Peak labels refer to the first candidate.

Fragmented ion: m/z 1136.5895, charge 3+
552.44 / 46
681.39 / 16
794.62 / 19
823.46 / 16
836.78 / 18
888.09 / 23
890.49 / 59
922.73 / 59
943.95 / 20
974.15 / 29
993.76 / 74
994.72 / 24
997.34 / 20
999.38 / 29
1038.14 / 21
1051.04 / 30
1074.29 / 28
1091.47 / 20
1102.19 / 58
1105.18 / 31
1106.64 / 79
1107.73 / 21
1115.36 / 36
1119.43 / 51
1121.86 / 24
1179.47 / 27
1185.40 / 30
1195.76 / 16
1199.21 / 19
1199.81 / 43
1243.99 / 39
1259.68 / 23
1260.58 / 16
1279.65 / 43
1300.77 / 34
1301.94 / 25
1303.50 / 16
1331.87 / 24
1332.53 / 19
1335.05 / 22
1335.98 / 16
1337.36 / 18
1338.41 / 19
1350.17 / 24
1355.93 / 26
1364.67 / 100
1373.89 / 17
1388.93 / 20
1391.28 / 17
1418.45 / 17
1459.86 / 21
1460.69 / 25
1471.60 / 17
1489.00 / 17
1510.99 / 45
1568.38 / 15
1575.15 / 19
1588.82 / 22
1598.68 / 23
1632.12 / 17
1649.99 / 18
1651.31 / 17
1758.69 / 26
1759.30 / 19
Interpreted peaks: 552.44: y4 | 681.39: y5 | 794.62: y6 | 823.46: b16++ | 890.49: b8 | 922.73: y7 | 993.76: y8 | 994.72: y8 M+1 | 1102.19: b21++ | 1106.64: y9 | 1107.73: y9 M+1 | 1119.43: b11 | 1199.21: b23-H2O++ | 1243.99: b24++ | 1259.68: y23++ | 1364.67: b26++ | 1373.89: y25++ | 1459.86: b14 | 1575.15: b29++ | 1588.82: b15 | 1649.99: y14
Possible identities:
1. (carb)-LADYGVEVGTAALREGISEVEVLAQIEYELK (70%)
Observed mass: 3406.747 Da

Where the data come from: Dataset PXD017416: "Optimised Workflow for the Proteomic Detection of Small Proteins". Taxonomy: Bacillus subtilis subsp. subtilis str. 168. For digestion, trypsin was used. Fragmentation method: CID. MS2 resolution: low (0.5 m/z tolerance).